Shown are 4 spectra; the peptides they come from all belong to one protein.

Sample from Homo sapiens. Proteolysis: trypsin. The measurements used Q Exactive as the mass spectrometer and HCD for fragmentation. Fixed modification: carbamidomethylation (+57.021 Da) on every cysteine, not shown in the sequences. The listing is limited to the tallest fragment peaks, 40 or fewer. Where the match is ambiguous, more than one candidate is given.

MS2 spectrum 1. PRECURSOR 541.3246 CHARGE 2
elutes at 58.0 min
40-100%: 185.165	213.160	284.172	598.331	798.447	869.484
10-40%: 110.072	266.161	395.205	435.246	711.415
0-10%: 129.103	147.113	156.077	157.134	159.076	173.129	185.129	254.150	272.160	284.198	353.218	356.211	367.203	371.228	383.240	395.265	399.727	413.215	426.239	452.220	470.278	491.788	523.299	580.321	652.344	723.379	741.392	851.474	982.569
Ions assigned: 110.07 is immonium H | 129.10 is y1-H2O | 147.11 is y1 | 157.13 is internal-LA-CO | 159.08 is internal-AS | 185.13 is internal-LA | 185.17 is a2 | 213.16 is b2 | 254.15 is internal-LAS-H2O | 266.16 is y2-H2O | 272.16 is internal-LAS | 284.17 is y2 | 284.20 is b3 | 353.22 is b4-H2O | 356.21 is y7++ | 371.23 is b4 | 383.24 is y3 | 395.21 is internal-ASVH | 399.73 is y8++ | 426.24 is y9-H2O++ | 435.25 is y9++ | 470.28 is y4 | 491.79 is y10++ | 523.30 is y5-H2O | 580.32 is y6-H2O | 598.33 is y6 | 711.42 is y7 | 798.45 is y8 | 851.47 is y9-H2O | 869.48 is y9 | 982.57 is y10
Leading candidate: VLASLGASVHK
Assignment confidence: 99%

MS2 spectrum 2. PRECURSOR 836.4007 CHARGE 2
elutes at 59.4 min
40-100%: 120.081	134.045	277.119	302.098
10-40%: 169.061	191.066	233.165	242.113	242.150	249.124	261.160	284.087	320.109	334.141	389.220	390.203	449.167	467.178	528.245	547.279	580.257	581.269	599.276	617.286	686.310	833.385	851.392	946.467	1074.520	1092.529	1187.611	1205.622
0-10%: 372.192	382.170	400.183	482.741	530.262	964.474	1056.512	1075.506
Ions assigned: 120.08 is immonium F | 134.05 is y1 | 191.07 is y2 | 233.17 is internal-FL-CO | 242.11 is b3-H2O | 242.15 is internal-LQ | 249.12 is internal-FE-CO | 261.16 is internal-FL | 277.12 is internal-FE | 302.10 is y3-H2O | 320.11 is y3 | 334.14 is internal-FEG | 372.19 is internal-LFE-H2O | 389.22 is internal-FLQ | 390.20 is internal-LFE | 400.18 is b5-H2O | 449.17 is y4-H2O | 467.18 is y4 | 528.25 is b6-H2O | 580.26 is y5 | 599.28 is b7-H2O | 617.29 is b7 | 686.31 is b8-H2O | 833.39 is b9-H2O | 851.39 is b9 | 946.47 is b10-H2O | 964.47 is b10 | 1074.52 is b11-H2O | 1075.51 is b11-NH3 | 1092.53 is b11 | 1187.61 is b12-H2O | 1205.62 is b12
Leading candidate: GTTGTQASFLQLFEGD
Assignment confidence: 99%

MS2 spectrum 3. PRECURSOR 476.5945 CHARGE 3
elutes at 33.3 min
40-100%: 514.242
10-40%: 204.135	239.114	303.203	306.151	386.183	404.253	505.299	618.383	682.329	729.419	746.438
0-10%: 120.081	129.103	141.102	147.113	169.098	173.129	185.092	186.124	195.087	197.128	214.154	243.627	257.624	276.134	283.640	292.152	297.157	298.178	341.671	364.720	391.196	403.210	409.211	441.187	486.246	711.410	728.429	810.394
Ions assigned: 120.08 is immonium F | 129.10 is y1-H2O | 141.10 is internal-PA-CO | 147.11 is y1 | 169.10 is internal-PA | 186.12 is y2-H2O | 204.14 is y2 | 239.11 is b2 | 257.62 is b4++ | 276.13 is internal-FQ | 297.16 is internal-QPA | 303.20 is y3 | 306.15 is b5++ | 341.67 is b6++ | 364.72 is y7-H2O++ | 386.18 is b3 | 404.25 is y4 | 486.25 is a4 | 505.30 is y5 | 514.24 is b4 | 618.38 is y6 | 682.33 is b6 | 728.43 is y7-H2O | 729.42 is y7-NH3 | 746.44 is y7 | 810.39 is b7
Leading candidate: THFQPAQLTTVGK
Assignment confidence: 99%

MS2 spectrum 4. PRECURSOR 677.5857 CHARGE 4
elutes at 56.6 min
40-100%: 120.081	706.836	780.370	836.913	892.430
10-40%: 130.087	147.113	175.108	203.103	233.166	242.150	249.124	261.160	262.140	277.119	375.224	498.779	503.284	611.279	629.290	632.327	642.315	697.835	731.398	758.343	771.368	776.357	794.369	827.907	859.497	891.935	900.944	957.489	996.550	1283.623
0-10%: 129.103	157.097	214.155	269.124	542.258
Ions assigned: 120.08 is immonium F | 129.10 is y1-H2O | 130.09 is y1-NH3 | 147.11 is y1 | 175.11 is a2 | 203.10 is b2 | 214.16 is internal-LQ-CO | 233.17 is internal-FL-CO | 242.15 is internal-LQ | 249.12 is internal-FE-CO | 261.16 is internal-FL | 262.14 is y2 | 277.12 is internal-FE | 375.22 is y3 | 498.78 is y8++ | 503.28 is y4 | 542.26 is b6-H2O | 629.29 is b7-H2O | 632.33 is y5 | 642.32 is y11++ | 697.84 is y12-H2O++ | 706.84 is y12++ | 731.40 is y6 | 771.37 is y13-H2O++ | 776.36 is b8-H2O | 780.37 is y13++ | 794.37 is b8 | 827.91 is y14-H2O++ | 836.91 is y14++ | 859.50 is y7 | 891.94 is y15-H2O++ | 892.43 is y15-NH3++ | 900.94 is y15++ | 957.49 is y16++ | 996.55 is y8 | 1283.62 is y11
Leading candidate: TTGTQASFLQLFEGDDHKVEQLDK
Assignment confidence: 99%

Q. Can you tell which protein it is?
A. Adenylosuccinate lyase (ADSL, P30566).

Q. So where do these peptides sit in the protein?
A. THFQPAQLTTVGK (158-170), GTTGTQASFLQLFEGD (200-215), TTGTQASFLQLFEGDDHKVEQLDK (201-224), VLASLGASVHK (254-264).

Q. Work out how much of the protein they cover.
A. 49 out of 484 residues (10%).